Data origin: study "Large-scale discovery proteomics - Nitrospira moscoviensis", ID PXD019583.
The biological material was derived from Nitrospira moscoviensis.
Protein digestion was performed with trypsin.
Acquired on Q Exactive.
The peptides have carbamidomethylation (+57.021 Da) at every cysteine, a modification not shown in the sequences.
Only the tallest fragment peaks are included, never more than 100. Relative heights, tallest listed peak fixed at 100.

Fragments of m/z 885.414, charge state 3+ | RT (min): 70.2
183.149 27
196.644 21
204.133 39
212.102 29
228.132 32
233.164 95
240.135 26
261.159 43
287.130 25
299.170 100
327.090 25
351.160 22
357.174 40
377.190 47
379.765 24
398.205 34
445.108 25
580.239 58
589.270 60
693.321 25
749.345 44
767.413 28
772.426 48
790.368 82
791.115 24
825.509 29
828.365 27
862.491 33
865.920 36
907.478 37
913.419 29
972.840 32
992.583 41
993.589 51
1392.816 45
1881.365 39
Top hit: LFQTELEHYEKLEGM(+15.99)PLSCEGK
Estimated probability: 60%
Runners-up: none of these, probability 40%
Precursor neutral mass: 2653.220 Da
Peak assignments: 233.16 is a2 | 790.37 is y7 | 580.24 is y5 | 261.16 is b2 | 204.13 is y2 | 693.32 is y6